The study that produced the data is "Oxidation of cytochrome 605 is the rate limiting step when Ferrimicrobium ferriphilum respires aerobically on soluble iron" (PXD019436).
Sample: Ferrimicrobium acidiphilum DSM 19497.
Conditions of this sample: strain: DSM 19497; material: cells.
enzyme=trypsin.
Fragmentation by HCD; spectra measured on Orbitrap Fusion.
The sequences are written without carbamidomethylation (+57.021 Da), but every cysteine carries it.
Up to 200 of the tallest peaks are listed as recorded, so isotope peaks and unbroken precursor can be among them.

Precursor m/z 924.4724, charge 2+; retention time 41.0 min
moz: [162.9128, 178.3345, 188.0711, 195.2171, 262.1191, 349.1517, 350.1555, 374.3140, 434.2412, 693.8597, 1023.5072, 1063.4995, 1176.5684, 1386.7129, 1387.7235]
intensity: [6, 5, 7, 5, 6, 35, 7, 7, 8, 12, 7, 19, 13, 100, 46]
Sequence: YGQIPLLSQ[Deamidated]Q[Deamidated]IEEATR
P(correct): 0.80
Observed mass: 1846.930 Da
Annotation:
y12: 1386.71
y12 iso1: 1387.72
b3: 349.15
y9: 1063.50
y10: 1176.57
y12++: 693.86
b3 iso1: 350.16